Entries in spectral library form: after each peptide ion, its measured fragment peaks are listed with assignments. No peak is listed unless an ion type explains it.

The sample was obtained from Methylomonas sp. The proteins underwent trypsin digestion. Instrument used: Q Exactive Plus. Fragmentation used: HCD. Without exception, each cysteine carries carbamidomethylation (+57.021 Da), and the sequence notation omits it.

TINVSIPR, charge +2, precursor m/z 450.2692
158.093|0.12[y1-NH3] 175.119|0.51[y1] 228.134|0.56[y4-NH3^2]
255.145|0.98[y2-NH3] 272.172|0.54[y2] 301.187|0.20[a3]
311.171|0.29[b3-H2O] 329.183|0.13[b3] 385.256|0.20[y3]
472.288|1.00[y4] 571.356|0.53[y5]
ID confidence: near certain, 99%

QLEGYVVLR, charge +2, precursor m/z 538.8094
101.071|0.20[a1] 102.055|0.34[imm E] 136.076|0.45[imm Y]
158.092|0.11[y1-NH3] 175.119|0.56[y1] 187.072|0.18[EG internal]
214.154|0.54[a2] 224.139|0.27[b2-H2O] 225.123|0.26[b2-NH3]
271.176|0.14[y2-NH3] 288.203|0.20[y2] 320.160|0.11[GYV internal]
387.272|0.44[y3] 411.188|0.12[b4-NH3] 486.340|0.52[y4]
529.803|0.31[precursor-H2O^2] 649.402|0.20[y5] 706.424|0.93[y6]
817.455|0.20[y7-H2O] 835.467|1.00[y7] 948.554|0.14[y8]
ID confidence: near certain, 99%